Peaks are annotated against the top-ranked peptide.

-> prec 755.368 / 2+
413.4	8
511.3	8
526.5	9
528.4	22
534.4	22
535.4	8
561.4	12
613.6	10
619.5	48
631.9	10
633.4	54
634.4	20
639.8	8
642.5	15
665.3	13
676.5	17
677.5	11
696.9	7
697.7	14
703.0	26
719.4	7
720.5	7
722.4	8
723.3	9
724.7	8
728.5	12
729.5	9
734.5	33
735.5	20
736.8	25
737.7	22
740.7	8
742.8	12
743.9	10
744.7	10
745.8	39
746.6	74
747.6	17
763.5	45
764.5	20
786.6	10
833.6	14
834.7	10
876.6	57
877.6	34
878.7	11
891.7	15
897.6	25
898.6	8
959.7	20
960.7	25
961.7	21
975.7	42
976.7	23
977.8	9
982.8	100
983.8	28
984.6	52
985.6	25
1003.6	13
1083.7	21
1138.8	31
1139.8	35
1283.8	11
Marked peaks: y5 (619.5), y6 (734.5), y7 (897.6), y8 (984.6), y9 (1083.7), y11 (1283.8), y11^2 (642.5), b5 (526.5), b6 (613.6), b8 (891.7), a9 (960.7), precursor-H2O^2 (746.6), y6 isotope (735.5), y7 isotope (898.6), y8 isotope (985.6)
Top hit: IIAEVSYDPAEM[Oxidation]R, probability 0.99
Molecular formula: C65H104N16O23S
Bond coverage: 6 of 12
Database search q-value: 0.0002
Precursor neutral mass: 1508.721 Da
Residues the ladder does not order: A3-E4, P9-R13

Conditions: The sample under study is from Selaginella moellendorffii. Conditions of this sample: run type: fraction series; material: green tissue; extract: native protein extract, size exclusion chromatography; fraction: SEC fraction 20. The enzyme used for digestion was trypsin. The mass spectrometer was Orbitrap Fusion Lumos. Fragment tolerance: 0.5 m/z.